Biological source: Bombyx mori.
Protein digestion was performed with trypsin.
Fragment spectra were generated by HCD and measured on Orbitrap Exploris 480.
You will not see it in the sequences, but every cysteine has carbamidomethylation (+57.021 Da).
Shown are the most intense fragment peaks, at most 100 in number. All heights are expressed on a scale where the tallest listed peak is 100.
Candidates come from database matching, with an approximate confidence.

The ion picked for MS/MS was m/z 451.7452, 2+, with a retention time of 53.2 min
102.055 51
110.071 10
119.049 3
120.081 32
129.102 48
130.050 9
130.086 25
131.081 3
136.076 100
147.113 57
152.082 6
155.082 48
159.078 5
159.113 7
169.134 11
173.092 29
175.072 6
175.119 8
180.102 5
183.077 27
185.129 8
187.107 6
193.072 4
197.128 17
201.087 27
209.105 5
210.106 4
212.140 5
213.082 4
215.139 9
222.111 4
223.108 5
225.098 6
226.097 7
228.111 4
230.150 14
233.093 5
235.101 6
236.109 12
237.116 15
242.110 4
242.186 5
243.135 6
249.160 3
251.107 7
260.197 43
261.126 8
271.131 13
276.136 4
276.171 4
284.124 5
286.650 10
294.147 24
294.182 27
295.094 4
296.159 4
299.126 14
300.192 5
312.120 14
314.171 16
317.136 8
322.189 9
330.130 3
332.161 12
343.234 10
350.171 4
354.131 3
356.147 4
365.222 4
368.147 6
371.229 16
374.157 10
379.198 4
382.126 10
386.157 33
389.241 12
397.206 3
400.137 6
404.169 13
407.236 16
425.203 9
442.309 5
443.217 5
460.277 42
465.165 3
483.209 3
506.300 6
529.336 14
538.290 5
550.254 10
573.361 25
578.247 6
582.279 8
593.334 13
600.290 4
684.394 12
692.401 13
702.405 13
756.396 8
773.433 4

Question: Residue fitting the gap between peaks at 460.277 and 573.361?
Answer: They sit 113.084 apart, and that matches leucine or isoleucine (L/I) (residue mass 113.084).

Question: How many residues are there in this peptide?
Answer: The peptide is 8 residues long.

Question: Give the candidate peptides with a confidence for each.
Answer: EAELAELK - 99%

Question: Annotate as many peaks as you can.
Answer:
ion	m/z
a1	102.055
y1-18	129.102
y1-17	130.086
y1	147.113
a2	173.092
b2-18	183.077
b2	201.087
y2-18	242.186
y2	260.197
internal AEL-18	296.159
b3-18	312.120
internal AEL	314.171
b3	330.130
y3-18	371.229
y3	389.241
b4-18	425.203
b4	443.217
y4	460.277
y5	573.361
y6-18	684.394
y6	702.405

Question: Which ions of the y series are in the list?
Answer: y1, y2, y3, y4, y5 and y6.

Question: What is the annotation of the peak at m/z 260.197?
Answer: What appears at m/z 260.197 is y2, namely the last 2 residues (LK), charge 1+.

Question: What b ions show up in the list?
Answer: b2, b3 and b4.